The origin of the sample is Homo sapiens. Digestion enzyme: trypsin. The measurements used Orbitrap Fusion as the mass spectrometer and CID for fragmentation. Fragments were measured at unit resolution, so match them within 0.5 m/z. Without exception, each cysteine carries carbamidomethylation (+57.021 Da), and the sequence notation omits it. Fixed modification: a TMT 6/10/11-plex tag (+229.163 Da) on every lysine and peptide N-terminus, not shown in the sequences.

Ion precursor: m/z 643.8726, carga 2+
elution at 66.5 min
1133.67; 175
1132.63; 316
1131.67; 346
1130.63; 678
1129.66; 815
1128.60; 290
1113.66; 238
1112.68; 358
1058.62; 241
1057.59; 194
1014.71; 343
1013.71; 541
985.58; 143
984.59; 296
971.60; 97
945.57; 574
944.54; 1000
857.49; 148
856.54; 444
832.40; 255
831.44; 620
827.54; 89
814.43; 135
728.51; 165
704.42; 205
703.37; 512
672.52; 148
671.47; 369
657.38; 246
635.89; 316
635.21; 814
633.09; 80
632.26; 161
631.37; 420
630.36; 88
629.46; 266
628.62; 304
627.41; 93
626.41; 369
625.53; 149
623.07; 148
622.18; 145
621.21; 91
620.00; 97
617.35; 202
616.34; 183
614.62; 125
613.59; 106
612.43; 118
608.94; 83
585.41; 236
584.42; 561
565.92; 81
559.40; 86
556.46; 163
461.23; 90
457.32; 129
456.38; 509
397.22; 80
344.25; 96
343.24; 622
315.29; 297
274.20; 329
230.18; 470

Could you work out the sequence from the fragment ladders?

The precursor m/z of 643.8726 at charge 2+ translates to a neutral mass of 1285.731 Da.

y series read C-terminus first; origin at water plus a proton (19.018):
y? 559.40: +540.38 = an unassigned stretch
y? 616.34: +56.94 = G
y? 703.37: +87.03 = S
y? 831.44: +128.07 = Q
y? 944.54: +113.10 = L/I
Gap from the last y ion to MH+: 342.20 = L/I with the terminal +229.16

For the b series, read from the N-terminus and start from a proton (1.007):
b1 343.24: +342.23 = L/I with the terminal +229.16
b2 456.38: +113.14 = L/I
b3 584.42: +128.04 = Q
b4 671.47: +87.05 = S
b5 728.51: +57.04 = G
b6 856.54: +128.03 = Q
b7 984.59: +128.05 = Q
b8 1112.68: +128.09 = Q
Spacing between the final b ion and MH+ minus water: 156.05 = R

The spectrum is assigned to LLQSGQQQR, calculated mass 1285.731 Da. The steps do not tell L from I, so the letters chosen there are not shown by the ladders.

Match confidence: very strong, 99%
Fragment matches: 559.40 is y4+, 616.34 is y5+ +G, 703.37 is y6+ +S, 831.44 is y7+ +Q, 944.54 is y8+ +L, 343.24 is b1+ +L, 456.38 is b2+ +L, 584.42 is b3+ +Q, 671.47 is b4+ +S, 728.51 is b5+ +G, 856.54 is b6+ +Q, 984.59 is b7+ +Q, 1112.68 is b8+ +Q, 814.43 is y7-NH3+, 315.29 is a1+, 556.46 is a3+, 635.21 is precursor-H2O++, 457.32 is b2+ 13C, 585.41 is b3+ 13C, 672.52 is b4+ 13C, 704.42 is y6+ 13C, 832.40 is y7+ 13C, 857.49 is b6+ 13C, 945.57 is y8+ 13C, 985.58 is b7+ 13C, 1113.66 is b8+ 13C